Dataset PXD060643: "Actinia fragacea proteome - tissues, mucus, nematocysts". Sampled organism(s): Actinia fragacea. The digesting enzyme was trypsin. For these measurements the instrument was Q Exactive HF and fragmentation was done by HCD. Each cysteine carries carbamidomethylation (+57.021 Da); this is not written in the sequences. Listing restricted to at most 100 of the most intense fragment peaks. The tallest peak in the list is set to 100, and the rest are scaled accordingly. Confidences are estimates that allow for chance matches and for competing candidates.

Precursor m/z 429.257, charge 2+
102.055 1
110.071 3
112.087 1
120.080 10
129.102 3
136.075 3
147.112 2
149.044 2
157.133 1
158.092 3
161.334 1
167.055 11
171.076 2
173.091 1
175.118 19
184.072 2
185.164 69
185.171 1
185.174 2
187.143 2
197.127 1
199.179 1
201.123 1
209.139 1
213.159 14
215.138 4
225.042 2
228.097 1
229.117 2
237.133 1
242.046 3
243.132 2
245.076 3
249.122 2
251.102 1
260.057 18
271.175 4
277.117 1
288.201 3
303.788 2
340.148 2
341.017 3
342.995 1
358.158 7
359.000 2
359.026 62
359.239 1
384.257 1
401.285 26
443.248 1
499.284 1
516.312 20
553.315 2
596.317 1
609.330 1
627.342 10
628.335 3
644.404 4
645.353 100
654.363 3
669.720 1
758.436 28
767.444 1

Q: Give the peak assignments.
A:
- immonium E, 102.055
- immonium R-17, 112.087
- y1-17, 158.092
- y1, 175.118
- a2, 185.164
- int. DL-28, 201.123
- b2, 213.159
- int. IE-28, 215.138
- int. DL, 229.117
- int. IE, 243.132
- int. ED, 245.076
- y2-17, 271.175
- y2, 288.201
- int. IED-18, 340.148
- int. IED, 358.158
- y3-17, 384.257
- y3, 401.285
- y4-17, 499.284
- y4, 516.312
- y5-18, 627.342
- y5, 645.353
- y6, 758.436

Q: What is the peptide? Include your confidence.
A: {"VIEDLIR": 0.99}

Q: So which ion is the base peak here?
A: What appears at m/z 645.353 is y5, namely the last 5 residues (EDLIR), charge 1+.